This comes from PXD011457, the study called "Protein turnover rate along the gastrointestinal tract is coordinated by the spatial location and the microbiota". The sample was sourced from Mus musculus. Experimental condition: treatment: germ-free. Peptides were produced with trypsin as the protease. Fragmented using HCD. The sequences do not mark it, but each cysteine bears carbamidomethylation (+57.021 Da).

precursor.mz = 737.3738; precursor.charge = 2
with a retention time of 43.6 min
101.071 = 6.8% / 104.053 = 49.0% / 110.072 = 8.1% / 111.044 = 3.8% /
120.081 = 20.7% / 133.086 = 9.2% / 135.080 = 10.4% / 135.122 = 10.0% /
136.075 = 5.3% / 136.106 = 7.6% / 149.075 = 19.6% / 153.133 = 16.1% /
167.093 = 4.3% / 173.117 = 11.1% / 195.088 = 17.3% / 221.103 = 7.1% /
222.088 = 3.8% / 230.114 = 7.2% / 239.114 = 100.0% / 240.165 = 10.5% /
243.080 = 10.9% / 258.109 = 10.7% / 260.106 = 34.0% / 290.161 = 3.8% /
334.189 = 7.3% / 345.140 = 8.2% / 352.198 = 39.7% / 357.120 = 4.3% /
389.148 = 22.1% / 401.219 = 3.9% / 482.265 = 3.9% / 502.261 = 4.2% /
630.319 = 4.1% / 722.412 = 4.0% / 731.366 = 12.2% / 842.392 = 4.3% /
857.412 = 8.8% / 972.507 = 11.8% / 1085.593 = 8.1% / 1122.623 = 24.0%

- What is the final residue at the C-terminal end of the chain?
  Lysine (K).

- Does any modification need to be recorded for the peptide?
  Yes, it bears a heavy SILAC label on K12.

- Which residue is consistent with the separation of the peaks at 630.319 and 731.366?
  Gap: 101.047 | Match: threonine (T) | Residue mass: 101.048

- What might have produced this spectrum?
  MQELLQTQDFSK[Label:13C(6)]
Est. probability: 99%

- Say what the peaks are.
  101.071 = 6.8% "immonium Q" / 104.053 = 49.0% "immonium M" / 110.072 = 8.1% "none" / 111.044 = 3.8% "none" /
120.081 = 20.7% "immonium F" / 133.086 = 9.2% "none" / 135.080 = 10.4% "none" / 135.122 = 10.0% "y1-H2O" /
136.075 = 5.3% "none" / 136.106 = 7.6% "y1-NH3" / 149.075 = 19.6% "none" / 153.133 = 16.1% "y1" /
167.093 = 4.3% "none" / 173.117 = 11.1% "none" / 195.088 = 17.3% "none" / 221.103 = 7.1% "none" /
222.088 = 3.8% "none" / 230.114 = 7.2% "none" / 239.114 = 100.0% "none" / 240.165 = 10.5% "y2" /
243.080 = 10.9% "b2-NH3" / 258.109 = 10.7% "none" / 260.106 = 34.0% "b2" / 290.161 = 3.8% "none" /
334.189 = 7.3% "none" / 345.140 = 8.2% "internal TQD" / 352.198 = 39.7% "none" / 357.120 = 4.3% "none" /
389.148 = 22.1% "b3" / 401.219 = 3.9% "none" / 482.265 = 3.9% "none" / 502.261 = 4.2% "y4" /
630.319 = 4.1% "y5" / 722.412 = 4.0% "none" / 731.366 = 12.2% "y6" / 842.392 = 4.3% "y7-NH3" /
857.412 = 8.8% "none" / 972.507 = 11.8% "y8" / 1085.593 = 8.1% "y9" / 1122.623 = 24.0% "none"

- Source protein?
  EH domain-containing protein 1 (Ehd1, Q9WVK4), residues 359 to 370.